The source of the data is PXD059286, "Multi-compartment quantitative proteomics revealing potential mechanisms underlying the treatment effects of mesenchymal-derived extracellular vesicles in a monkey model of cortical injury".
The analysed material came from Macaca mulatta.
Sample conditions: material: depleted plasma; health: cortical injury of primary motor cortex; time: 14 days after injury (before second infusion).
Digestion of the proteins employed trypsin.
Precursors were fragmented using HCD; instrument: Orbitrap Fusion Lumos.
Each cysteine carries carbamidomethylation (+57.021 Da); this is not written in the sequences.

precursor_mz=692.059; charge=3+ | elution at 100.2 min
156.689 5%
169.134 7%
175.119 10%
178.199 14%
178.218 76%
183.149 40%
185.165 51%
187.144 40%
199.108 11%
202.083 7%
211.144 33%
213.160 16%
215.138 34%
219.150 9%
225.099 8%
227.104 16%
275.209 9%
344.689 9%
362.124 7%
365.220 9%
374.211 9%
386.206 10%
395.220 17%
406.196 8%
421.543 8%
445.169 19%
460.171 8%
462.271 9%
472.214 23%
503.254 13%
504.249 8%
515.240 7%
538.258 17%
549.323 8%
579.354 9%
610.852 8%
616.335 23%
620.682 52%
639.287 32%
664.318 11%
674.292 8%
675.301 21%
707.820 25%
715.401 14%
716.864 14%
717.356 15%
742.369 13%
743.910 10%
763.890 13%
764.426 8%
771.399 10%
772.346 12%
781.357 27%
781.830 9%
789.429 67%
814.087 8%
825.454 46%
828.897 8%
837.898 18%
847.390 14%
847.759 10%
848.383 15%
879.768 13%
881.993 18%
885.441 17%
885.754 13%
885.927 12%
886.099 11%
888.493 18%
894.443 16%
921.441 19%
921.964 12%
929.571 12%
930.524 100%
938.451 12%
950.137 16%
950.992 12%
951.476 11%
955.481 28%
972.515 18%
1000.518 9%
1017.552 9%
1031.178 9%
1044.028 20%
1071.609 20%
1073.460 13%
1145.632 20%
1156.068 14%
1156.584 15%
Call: LTPLYELVKEVPCASVKK [confident]
PTMs: only the fixed ones | Elemental formula: C95H160N22O27S | Calculated mass: 2073.1544 Da | Intensity explained: 34% | Backbone bonds with an ion: 9 of 17 | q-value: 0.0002 | Residues whose order the peaks leave open: L1-T2, E6-V8, P12-V16
Fragment annotation:
mz,ion
187.144,a2
215.138,b2
275.209,y2
386.206,y7-H2O(2+)
395.220,y7(2+)
406.196,int(LYE)
503.254,int(PLYE)
616.335,int(PLYEL)
620.682,y16(3+)
715.401,int(PLYELV)
743.910,y13(2+)
789.429,y7
825.454,y14(2+)
881.993,y15(2+)
888.493,y8
930.524,y16(2+)
972.515,y17-NH3(2+)
1000.518,y9-NH3
1017.552,y9
1145.632,y10